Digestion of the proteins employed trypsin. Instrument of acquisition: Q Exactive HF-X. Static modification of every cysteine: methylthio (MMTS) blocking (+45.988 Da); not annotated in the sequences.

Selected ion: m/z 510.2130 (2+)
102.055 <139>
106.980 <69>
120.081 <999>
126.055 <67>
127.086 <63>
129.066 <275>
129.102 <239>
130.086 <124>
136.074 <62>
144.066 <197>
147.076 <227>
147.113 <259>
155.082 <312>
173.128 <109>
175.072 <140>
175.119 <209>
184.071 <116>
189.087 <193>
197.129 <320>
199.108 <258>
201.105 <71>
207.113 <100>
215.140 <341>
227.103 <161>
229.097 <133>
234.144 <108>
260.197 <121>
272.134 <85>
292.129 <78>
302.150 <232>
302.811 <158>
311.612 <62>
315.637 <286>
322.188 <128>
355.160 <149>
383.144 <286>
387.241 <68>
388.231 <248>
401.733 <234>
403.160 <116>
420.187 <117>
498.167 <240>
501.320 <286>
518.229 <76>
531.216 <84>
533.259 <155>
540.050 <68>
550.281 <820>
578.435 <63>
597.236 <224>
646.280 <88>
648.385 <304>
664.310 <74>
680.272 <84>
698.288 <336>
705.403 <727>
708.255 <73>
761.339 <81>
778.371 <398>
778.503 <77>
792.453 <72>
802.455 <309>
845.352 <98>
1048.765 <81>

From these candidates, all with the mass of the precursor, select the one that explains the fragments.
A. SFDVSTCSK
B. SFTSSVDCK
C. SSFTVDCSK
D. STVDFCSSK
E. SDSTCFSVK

C fits best.

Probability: 99%
Ion assignments: 147.113: y1 | 234.144: y2 | 383.144: y3 | 498.167: y4 | 597.236: y5 | 698.288: y6 | 845.352: y7 | 175.072: b2 | 129.102: y1-H2O | 130.086: y1-NH3 | 680.272: y6-H2O | 147.076: a2 | 120.081: imm(F)